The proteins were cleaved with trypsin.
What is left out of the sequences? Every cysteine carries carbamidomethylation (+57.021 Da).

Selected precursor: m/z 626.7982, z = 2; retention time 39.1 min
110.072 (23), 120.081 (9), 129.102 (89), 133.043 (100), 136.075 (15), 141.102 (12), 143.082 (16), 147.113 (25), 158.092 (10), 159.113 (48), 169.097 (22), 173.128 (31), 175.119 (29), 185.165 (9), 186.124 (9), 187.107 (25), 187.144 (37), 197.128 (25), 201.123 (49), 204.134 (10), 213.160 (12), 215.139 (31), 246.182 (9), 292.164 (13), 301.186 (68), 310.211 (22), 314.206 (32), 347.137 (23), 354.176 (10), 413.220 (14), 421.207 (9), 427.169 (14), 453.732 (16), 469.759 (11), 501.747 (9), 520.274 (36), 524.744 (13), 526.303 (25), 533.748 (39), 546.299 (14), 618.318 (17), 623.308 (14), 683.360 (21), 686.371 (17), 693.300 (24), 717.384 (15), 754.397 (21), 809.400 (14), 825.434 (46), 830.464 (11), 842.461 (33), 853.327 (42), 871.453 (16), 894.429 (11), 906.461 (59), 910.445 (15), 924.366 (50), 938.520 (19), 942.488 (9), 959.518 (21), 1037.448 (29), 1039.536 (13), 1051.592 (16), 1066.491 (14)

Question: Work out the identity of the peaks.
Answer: [(133.043, "C(cam) immonium"), (129.102, "y1-H2O"), (906.461, "y8"), (159.113, "a2"), (533.748, "y9²⁺"), (842.461, "y8-CH4SO"), (147.113, "y1"), (187.107, "b2"), (347.137, "b3"), (169.097, "b2-H2O"), (453.732, "y8²⁺"), (1066.491, "y9"), (623.308, "y5"), (809.400, "y7"), (524.744, "y9-H2O²⁺"), (246.182, "y2"), (501.747, "y9-CH4SO²⁺")]

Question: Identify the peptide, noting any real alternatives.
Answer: SVCPSVTM[Oxidation]EVK, high, 99%
Looks chimeric with: TVLIAAHGNSLR (2+, m/z 626.36): y1 175.119, b2 201.123, b3 314.206, y5 546.299, y6 683.360, y7 754.397, y8 825.434, y9 938.520